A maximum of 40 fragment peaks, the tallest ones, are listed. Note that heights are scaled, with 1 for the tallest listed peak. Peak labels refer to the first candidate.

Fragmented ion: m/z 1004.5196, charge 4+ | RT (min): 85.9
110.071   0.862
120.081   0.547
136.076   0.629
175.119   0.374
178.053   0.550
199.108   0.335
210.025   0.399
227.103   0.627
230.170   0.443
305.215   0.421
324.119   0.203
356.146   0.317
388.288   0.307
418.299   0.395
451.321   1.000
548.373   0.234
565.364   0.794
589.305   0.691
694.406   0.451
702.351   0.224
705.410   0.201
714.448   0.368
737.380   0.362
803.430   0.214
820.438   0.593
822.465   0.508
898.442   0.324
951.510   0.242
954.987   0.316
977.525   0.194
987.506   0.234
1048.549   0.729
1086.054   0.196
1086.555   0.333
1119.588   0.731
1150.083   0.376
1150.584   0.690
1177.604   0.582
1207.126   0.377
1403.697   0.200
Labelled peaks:
- y1, 451.321
- y2, 565.364
- y3, 694.406
- y5, 822.465
- y6, 951.510
- y8, 1177.604
- y8^2+, 589.305
- y10, 1403.697
- y10^2+, 702.351
- b1, 418.299
- b4, 705.410
- b5, 820.438
- b7, 1048.549
- b8, 1119.588
- b15^2+, 898.442
- b16^2+, 954.987
- b18^2+, 1086.054
- b19^2+, 1150.083
- a3, 548.373
- internal PE-28, 199.108
- internal PE, 227.103
- internal EPE, 356.146
- imm H, 110.071
- imm Y, 136.076
- tag ion, 305.215
- b18^2+ isotope, 1086.555
- b19^2+ isotope, 1150.584
Peptide candidates: {"(tmtpro)-LSAEDLDAPGSPNSHIVYQLLSPEPEEGAENK(tmtpro)": 0.99}
PTMs: a TMTpro tag on the N-terminus and a TMTpro tag on K32
Theoretical neutral mass: 4014.0355 Da
Precursor mass error: +3.4 ppm
Explained intensity: 74%
Bond coverage: 16 of 31
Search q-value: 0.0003
From protein: Cadherin-16 (Cdh16, O88338)
Location: 360-391
Neutral mass: 4014.049 Da
Residues the ladder does not order: S2-E4, L6-D7, P9-H15, V17-Y18, L20-S22, P23-E24, P25-E26, G28-A29

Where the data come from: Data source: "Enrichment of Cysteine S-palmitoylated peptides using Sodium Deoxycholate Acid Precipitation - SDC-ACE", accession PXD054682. Species listed for the study: Acyrthosiphon pisum and Mus musculus. The sample: material: tissue membrane protein fraction (pooled TMT mix of six tissues); tmt channels: kidney, heart, brain, liver, brown adipose tissue, white adipose tissue (2 replicates each), tissue mixture; extract: SDC-ACE enriched de-palmitoylated peptides; method: TMTpro labelling, high pH RP fractionation, Orbitrap Exploris 480, HCD; fraction: high pH fraction 05. Digestion: trypsin. Fragmentation used: HCD.